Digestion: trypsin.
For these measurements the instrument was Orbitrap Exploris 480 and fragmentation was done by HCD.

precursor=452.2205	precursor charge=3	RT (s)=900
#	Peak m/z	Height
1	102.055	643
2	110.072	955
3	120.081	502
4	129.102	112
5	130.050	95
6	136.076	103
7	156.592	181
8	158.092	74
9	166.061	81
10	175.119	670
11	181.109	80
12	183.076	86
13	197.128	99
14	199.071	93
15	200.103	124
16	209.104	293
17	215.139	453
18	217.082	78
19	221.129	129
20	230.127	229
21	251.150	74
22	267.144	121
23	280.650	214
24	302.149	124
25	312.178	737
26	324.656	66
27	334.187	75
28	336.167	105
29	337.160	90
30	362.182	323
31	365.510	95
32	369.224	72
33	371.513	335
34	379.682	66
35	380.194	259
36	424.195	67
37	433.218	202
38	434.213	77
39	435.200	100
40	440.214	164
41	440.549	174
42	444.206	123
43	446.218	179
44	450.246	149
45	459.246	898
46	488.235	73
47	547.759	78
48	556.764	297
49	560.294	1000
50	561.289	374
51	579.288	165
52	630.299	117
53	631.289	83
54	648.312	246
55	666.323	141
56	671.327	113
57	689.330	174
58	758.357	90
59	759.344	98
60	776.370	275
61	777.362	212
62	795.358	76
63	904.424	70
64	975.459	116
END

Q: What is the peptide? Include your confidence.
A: ELHAQSETFHR
How sure: 99%

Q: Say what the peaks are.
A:
a1: 102.055
imm. H: 110.072
imm. F: 120.081
y2++: 156.592
y1-NH3: 158.092
y1: 175.119
internal-HA-CO: 181.109
internal-SE-H2O: 199.071
internal-AQ: 200.103
internal-HA: 209.104
a2: 215.139
internal-SE: 217.082
y3++: 230.127
internal-LH: 251.150
y4++: 280.650
y2: 312.178
b6-H2O++: 324.656
y5-H2O++: 336.167
internal-HAQ: 337.160
b3-H2O: 362.182
y9+++: 371.513
y6-H2O++: 379.682
b3: 380.194
internal-HAQS: 424.195
b4-H2O: 433.218
y7-NH3++: 444.206
precursor-H2O+++: 446.218
internal-LHAQ: 450.246
y3: 459.246
y8++: 488.235
y9-H2O++: 547.759
y9++: 556.764
y4: 560.294
b5: 579.288
b6-H2O: 648.312
b6: 666.323
y5-H2O: 671.327
y5: 689.330
y6-H2O: 758.357
y6-NH3: 759.344
y6: 776.370
b7: 795.358
y7: 904.424
y8: 975.459